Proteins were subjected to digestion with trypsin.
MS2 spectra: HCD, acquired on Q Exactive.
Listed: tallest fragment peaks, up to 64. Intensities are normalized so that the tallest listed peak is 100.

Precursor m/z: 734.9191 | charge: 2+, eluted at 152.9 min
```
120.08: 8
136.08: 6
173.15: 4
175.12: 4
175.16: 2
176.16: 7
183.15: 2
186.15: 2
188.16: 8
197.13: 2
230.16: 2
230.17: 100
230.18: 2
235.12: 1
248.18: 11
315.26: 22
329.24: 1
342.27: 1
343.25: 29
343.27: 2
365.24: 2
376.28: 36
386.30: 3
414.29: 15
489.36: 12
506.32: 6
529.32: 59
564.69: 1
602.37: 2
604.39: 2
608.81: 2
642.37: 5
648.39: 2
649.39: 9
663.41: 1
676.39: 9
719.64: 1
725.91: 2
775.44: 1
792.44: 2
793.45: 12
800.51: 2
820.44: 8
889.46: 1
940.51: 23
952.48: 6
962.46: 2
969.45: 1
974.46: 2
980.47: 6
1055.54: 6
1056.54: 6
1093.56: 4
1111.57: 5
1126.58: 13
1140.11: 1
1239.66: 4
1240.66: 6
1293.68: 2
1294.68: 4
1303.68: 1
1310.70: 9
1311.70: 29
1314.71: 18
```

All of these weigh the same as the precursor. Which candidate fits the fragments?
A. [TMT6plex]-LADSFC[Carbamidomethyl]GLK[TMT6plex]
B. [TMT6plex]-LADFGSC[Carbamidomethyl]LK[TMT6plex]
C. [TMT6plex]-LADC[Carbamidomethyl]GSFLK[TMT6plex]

The answer is [TMT6plex]-LADFGSC[Carbamidomethyl]LK[TMT6plex], option B. Matched b and y ion counts: 10 for A, 14 for B and 10 for C.

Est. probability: 90%
Fragment matches:
tag ion	230.17
b3+	529.32
y1+	376.28
b1+	343.25
y6+	940.51
a1+	315.26
b2+	414.29
y8+	1126.58
y5+	793.45
y2+	489.36
b4+	676.39
y3+	649.39
imm. F	120.08
b6+	820.44
y7+ isotope	1056.54
b7+	980.47
a7+	952.48
y7+	1055.54
b8+	1093.56
a2+	386.30
a6+	792.44
precursor-H2O++	725.91
b7-H2O+	962.46
a4+	648.39